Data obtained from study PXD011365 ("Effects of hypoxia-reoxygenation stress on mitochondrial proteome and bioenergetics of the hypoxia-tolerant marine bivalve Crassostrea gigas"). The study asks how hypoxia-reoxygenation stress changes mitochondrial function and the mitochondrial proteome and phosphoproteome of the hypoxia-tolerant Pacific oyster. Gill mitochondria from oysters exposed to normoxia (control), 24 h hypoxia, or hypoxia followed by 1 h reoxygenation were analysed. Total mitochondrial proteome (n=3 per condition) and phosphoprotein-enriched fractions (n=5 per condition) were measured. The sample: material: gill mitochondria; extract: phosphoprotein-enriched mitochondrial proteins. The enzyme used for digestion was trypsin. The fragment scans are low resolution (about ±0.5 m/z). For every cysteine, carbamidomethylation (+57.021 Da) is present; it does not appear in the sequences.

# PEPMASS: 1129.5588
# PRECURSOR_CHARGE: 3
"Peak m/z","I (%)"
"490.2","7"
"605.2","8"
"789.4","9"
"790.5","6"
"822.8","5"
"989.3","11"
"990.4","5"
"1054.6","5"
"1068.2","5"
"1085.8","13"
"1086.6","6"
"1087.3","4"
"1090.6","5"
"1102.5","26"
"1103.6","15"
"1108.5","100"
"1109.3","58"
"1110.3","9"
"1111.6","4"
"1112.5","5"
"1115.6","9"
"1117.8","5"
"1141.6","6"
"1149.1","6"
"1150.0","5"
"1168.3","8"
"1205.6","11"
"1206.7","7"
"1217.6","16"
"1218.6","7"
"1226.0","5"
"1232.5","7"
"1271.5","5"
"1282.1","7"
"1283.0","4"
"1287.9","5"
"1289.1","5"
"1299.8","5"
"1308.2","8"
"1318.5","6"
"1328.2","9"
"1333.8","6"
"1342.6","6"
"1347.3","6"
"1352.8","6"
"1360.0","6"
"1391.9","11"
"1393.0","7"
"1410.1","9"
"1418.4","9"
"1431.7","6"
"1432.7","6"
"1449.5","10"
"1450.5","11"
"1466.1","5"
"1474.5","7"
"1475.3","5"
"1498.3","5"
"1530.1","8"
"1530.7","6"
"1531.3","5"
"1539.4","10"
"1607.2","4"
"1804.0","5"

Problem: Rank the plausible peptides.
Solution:
* RAFDDAIAELDTLNEESYKDSTLIM[Oxidation]QLLR, probability 0.99

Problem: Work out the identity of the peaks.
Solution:
y6	789.4
y9 +STL	1090.6
y10 +D	1205.6
y11 +K	1333.8
y18++	1085.8
y24++	1391.9
y25++ +D	1449.5
b4	490.2
b5 +D	605.2
b9	989.3
b10 +L	1102.5
b11 +D	1217.6
b12 +T	1318.5
b13 +L	1431.7
b20++	1149.1
y6 iso1	790.5
b9 iso1	990.4
b10 iso1	1103.6
y10 iso1	1206.7
b11 iso1	1218.6
b13 iso1	1432.7

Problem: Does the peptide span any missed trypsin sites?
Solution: Missed after R1 and K19; count 2.